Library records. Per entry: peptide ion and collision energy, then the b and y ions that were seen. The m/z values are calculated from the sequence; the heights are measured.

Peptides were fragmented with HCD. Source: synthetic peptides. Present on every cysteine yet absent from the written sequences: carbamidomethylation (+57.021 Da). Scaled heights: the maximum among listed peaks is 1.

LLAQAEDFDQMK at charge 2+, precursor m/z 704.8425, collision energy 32
m/z: 1295.5936; Int: 0.08 (y11)
m/z: 1182.5095; Int: 0.82 (y10)
m/z: 1111.4724; Int: 0.21 (y9)
m/z: 983.4139; Int: 0.95 (y8)
m/z: 912.3768; Int: 0.41 (y7)
m/z: 783.3342; Int: 0.38 (y6)
m/z: 668.3073; Int: 0.60 (y5)
m/z: 521.2388; Int: 0.19 (y4)
m/z: 426.2711; Int: 0.04 (b4)
m/z: 406.2119; Int: 0.19 (y3)
m/z: 298.2125; Int: 0.17 (b3)
m/z: 278.1533; Int: 0.16 (y2)
m/z: 227.1754; Int: 1.00 (b2)
m/z: 147.1128; Int: 0.25 (y1)

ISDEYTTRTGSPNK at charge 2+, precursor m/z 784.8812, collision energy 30
m/z: 1455.6710; Int: 0.24 (y13)
m/z: 1422.6495; Int: 0.24 (b13)
m/z: 1368.6390; Int: 0.25 (y12)
m/z: 1253.6121; Int: 0.12 (y11)
m/z: 1211.5538; Int: 0.86 (b11)
m/z: 1124.5695; Int: 0.61 (y10)
m/z: 1067.5004; Int: 0.08 (b9)
m/z: 966.4527; Int: 0.18 (b8)
m/z: 961.5061; Int: 0.67 (y9)
m/z: 860.4584; Int: 0.27 (y8)
m/z: 759.4108; Int: 0.10 (y7)
m/z: 728.3392; Int: 1.00 (y13++)
m/z: 709.3039; Int: 0.06 (b6)
m/z: 684.8231; Int: 0.47 (y12++)
m/z: 627.3097; Int: 0.66 (y11++)
m/z: 608.2562; Int: 0.07 (b5)
m/z: 603.3097; Int: 0.22 (y6)
m/z: 562.7884; Int: 0.16 (y10++)
m/z: 502.2620; Int: 0.11 (y5)
m/z: 481.2567; Int: 0.08 (y9++)
m/z: 445.2405; Int: 0.07 (y4)
m/z: 358.2085; Int: 0.78 (y3)
m/z: 316.1503; Int: 0.22 (b3)
m/z: 261.1557; Int: 0.16 (y2)
m/z: 201.1234; Int: 0.28 (b2)
m/z: 147.1128; Int: 0.25 (y1)

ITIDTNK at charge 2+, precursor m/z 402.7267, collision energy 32
m/z: 691.3621; Int: 0.95 (y6)
m/z: 590.3144; Int: 0.88 (y5)
m/z: 477.2303; Int: 1.00 (y4)
m/z: 362.2034; Int: 0.92 (y3)
m/z: 295.6609; Int: 0.03 (y5++)
m/z: 261.1557; Int: 0.60 (y2)
m/z: 215.1390; Int: 0.66 (b2)
m/z: 147.1128; Int: 0.22 (y1)

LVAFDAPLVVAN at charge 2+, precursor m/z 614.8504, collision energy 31
m/z: 1025.6030; Int: 0.05 (b10)
m/z: 926.5346; Int: 0.56 (b9)
m/z: 827.4662; Int: 0.45 (b8)
m/z: 714.3821; Int: 0.27 (b7)
m/z: 617.3293; Int: 0.23 (b6)
m/z: 612.3715; Int: 0.13 (y6)
m/z: 546.2922; Int: 0.06 (b5)
m/z: 402.2347; Int: 0.03 (y4)
m/z: 303.1663; Int: 0.18 (y3)
m/z: 284.1969; Int: 0.13 (b3)
m/z: 213.1598; Int: 0.37 (b2)
m/z: 204.0979; Int: 0.74 (y2)
m/z: 133.0608; Int: 1.00 (y1)

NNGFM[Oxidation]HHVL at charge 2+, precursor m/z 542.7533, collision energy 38
m/z: 856.4134; Int: 0.18 (y7)
m/z: 854.3362; Int: 0.13 (b7)
m/z: 799.3920; Int: 0.09 (y6)
m/z: 717.2773; Int: 0.11 (b6)
m/z: 652.3235; Int: 0.36 (y5)
m/z: 505.2881; Int: 0.53 (y4)
m/z: 428.7104; Int: 0.08 (y7++)
m/z: 427.6718; Int: 0.08 (b7++)
m/z: 368.2292; Int: 1.00 (y3)
m/z: 326.6654; Int: 0.06 (y5++)
m/z: 286.1146; Int: 0.34 (b3)
m/z: 231.1703; Int: 0.42 (y2)
m/z: 229.0931; Int: 0.91 (b2)
m/z: 132.1019; Int: 0.23 (y1)

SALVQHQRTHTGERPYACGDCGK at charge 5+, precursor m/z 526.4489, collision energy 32
m/z: 786.3589; Int: 0.30 (y20+++)
m/z: 753.3361; Int: 1.00 (y19+++)
m/z: 735.8087; Int: 0.23 (y13++)
m/z: 710.6499; Int: 0.83 (y18+++)
m/z: 685.2848; Int: 0.28 (y12++)
m/z: 664.9636; Int: 0.48 (y17+++)
m/z: 644.9977; Int: 0.11 (b17+++)
m/z: 622.2774; Int: 0.19 (y16+++)
m/z: 536.2133; Int: 0.16 (y5)
m/z: 364.1649; Int: 0.56 (y3)
m/z: 272.1605; Int: 0.14 (b3)
m/z: 204.1343; Int: 0.14 (y2)
m/z: 159.0764; Int: 0.73 (b2)
m/z: 147.1128; Int: 0.13 (y1)

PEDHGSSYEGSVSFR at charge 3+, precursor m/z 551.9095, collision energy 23
m/z: 1002.3799; Int: 0.09 (b9)
m/z: 873.3373; Int: 0.16 (b8)
m/z: 781.3839; Int: 0.29 (y7)
m/z: 710.2740; Int: 0.11 (b7)
m/z: 652.3413; Int: 1.00 (y6)
m/z: 623.2546; Int: 0.09 (b12++)
m/z: 623.2420; Int: 0.09 (b6)
m/z: 595.3198; Int: 0.20 (y5)
m/z: 573.7203; Int: 0.19 (b11++)
m/z: 530.2043; Int: 0.28 (b10++)
m/z: 508.2878; Int: 0.27 (y4)
m/z: 501.6936; Int: 0.90 (b9++)
m/z: 479.1885; Int: 0.08 (b4)
m/z: 472.7273; Int: 0.09 (y8++)
m/z: 437.1723; Int: 0.19 (b8++)
m/z: 409.2194; Int: 0.49 (y3)
m/z: 391.1956; Int: 0.07 (y7++)
m/z: 355.6407; Int: 0.08 (b7++)
m/z: 326.6743; Int: 0.04 (y6++)
m/z: 322.1874; Int: 0.09 (y2)
m/z: 312.1246; Int: 0.05 (b6++)
m/z: 254.6475; Int: 0.04 (y4++)
m/z: 240.0979; Int: 0.03 (b4++)
m/z: 227.1026; Int: 0.02 (b2)
m/z: 175.1190; Int: 0.04 (y1)

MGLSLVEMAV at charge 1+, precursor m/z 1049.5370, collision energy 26
m/z: 932.4580; Int: 0.71 (b9)
m/z: 861.4209; Int: 0.69 (b8)
m/z: 730.3804; Int: 1.00 (b7)
m/z: 601.3378; Int: 0.65 (b6)
m/z: 548.2748; Int: 0.15 (y5)
m/z: 502.2694; Int: 0.52 (b5)
m/z: 449.2065; Int: 0.05 (y4)
m/z: 389.1853; Int: 0.20 (b4)
m/z: 320.1638; Int: 0.09 (y3)
m/z: 302.1533; Int: 0.09 (b3)
m/z: 189.1234; Int: 0.03 (y2)